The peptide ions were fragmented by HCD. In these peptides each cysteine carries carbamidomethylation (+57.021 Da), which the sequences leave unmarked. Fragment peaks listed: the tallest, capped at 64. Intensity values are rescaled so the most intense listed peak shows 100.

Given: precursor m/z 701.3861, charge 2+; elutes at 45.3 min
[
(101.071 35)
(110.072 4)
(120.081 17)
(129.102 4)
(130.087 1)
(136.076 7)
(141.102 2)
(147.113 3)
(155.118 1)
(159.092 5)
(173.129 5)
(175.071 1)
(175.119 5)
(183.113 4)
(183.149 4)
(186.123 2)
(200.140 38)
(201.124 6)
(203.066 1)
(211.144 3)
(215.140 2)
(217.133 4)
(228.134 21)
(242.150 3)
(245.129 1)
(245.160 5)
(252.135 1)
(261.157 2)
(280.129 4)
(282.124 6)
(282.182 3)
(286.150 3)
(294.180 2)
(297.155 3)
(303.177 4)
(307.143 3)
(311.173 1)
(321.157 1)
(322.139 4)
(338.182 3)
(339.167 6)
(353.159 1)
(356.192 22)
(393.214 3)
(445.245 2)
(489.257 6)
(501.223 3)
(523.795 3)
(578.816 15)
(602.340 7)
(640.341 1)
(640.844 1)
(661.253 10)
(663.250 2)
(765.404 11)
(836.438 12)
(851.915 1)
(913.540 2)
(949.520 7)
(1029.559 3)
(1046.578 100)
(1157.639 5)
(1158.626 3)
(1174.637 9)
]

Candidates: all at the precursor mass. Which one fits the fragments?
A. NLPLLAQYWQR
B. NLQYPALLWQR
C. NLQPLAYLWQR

C, that is, NLQPLAYLWQR.

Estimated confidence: 0.99
Fragment ions: 101.071 [immonium Q], 136.076 [immonium Y], 159.092 [immonium W], 175.119 [y(1)], 183.149 [int(PL-CO)], 200.140 [a(2)], 211.144 [int(PL)], 228.134 [b(2)], 242.150 [int(LQ)], 282.182 [int(PLA)], 286.150 [y(2)-NH3], 303.177 [y(2)], 338.182 [b(3)-H2O], 339.167 [b(3)-NH3], 356.192 [b(3)], 445.245 [int(PLAY)], 489.257 [y(3)], 523.795 [y(8)^2], 602.340 [y(4)], 765.404 [y(5)], 836.438 [y(6)], 949.520 [y(7)], 1029.559 [y(8)-NH3], 1046.578 [y(8)], 1174.637 [y(9)]